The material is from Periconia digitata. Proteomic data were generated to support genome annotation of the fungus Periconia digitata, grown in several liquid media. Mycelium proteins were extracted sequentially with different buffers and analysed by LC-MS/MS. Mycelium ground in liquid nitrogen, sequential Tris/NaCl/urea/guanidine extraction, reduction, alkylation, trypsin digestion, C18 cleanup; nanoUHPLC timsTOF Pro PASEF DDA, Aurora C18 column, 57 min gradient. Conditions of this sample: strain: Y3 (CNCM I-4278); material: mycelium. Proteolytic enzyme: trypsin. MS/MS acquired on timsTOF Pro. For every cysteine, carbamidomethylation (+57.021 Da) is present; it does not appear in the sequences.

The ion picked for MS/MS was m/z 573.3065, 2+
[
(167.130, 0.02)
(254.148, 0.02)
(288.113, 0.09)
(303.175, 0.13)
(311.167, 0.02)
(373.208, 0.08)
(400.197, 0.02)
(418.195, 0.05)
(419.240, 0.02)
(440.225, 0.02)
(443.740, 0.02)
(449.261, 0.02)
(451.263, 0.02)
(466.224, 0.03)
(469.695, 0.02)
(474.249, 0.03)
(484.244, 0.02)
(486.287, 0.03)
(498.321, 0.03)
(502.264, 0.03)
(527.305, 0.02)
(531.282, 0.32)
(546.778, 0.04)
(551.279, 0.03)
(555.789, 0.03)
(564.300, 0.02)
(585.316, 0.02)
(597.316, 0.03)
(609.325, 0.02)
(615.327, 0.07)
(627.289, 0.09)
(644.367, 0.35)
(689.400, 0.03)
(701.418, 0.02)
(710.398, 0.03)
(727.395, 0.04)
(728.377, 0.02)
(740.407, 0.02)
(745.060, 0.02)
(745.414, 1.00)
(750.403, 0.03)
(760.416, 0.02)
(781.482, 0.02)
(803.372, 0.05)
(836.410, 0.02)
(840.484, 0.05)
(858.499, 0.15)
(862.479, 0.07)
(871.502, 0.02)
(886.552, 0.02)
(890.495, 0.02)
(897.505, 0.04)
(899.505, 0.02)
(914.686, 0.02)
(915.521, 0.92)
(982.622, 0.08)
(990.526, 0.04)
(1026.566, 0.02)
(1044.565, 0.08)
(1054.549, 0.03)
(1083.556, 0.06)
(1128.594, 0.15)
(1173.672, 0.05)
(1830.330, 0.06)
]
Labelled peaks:
ion	m/z
y2	303.175
y3	418.195
y4	531.282
y5	644.367
y6	745.414
y6^2	373.208
y7	858.499
y8	915.521
y9	1044.565
b3	288.113
b6	615.327
y3-H2O	400.197
y6-H2O	727.395
y6-NH3	728.377
y7-H2O	840.484
y8-H2O	897.505
y8-H2O^2	449.261
y9-H2O	1026.566
b5-H2O	484.244
b6-H2O	597.316
b7-H2O	710.398
precursor-H2O^2	564.300
Ranking: {"TEGLTLLDQR": "99%"}
PTMs: none
Precursor mass error: -9.0 ppm
Explained intensity: 72%
Taxon: Periconia digitata
Order taken from the database: Q9-R10